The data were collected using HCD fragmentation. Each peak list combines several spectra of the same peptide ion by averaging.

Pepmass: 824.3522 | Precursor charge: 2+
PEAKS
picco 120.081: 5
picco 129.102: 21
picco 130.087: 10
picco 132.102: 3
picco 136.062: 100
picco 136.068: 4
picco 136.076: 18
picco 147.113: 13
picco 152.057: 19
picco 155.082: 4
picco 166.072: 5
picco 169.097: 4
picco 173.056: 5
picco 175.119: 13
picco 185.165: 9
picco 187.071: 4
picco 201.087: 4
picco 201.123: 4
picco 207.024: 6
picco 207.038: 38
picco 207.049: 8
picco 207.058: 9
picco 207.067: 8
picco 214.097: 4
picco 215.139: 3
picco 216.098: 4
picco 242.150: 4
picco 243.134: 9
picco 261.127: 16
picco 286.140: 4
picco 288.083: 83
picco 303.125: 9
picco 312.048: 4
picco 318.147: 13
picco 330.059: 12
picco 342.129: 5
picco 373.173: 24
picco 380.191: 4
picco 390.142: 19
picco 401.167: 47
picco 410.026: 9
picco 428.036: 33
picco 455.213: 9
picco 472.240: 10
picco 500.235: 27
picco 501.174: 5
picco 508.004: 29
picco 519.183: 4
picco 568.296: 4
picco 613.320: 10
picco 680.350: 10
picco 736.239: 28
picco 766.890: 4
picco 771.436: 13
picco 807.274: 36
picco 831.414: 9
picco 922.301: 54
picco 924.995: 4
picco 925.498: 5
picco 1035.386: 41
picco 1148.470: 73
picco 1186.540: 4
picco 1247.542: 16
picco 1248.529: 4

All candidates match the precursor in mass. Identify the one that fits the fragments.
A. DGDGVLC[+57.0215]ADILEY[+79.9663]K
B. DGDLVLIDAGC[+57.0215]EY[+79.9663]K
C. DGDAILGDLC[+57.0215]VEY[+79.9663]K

DGDLVLIDAGC[+57.0215]EY[+79.9663]K, option B. How many b and y ions does each candidate match? 5 for A, 14 for B and 5 for C.

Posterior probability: 99%
Matched peaks: y1-H2O = 129.102; y1-NH3 = 130.087; Y immonium = 136.076; y1 = 147.113; b2 = 173.056; internal DA = 187.071; internal GDL = 286.140; b3 = 288.083; a4 = 373.173; y2 = 390.142; b4 = 401.167; a5 = 472.240; b5 = 500.235; y3-H2O = 501.174; y3 = 519.183; b6 = 613.320; y5 = 736.239; y6 = 807.274; y7 = 922.301; y8 = 1035.386; y9 = 1148.470; y10 = 1247.542; y10 M+1 = 1248.529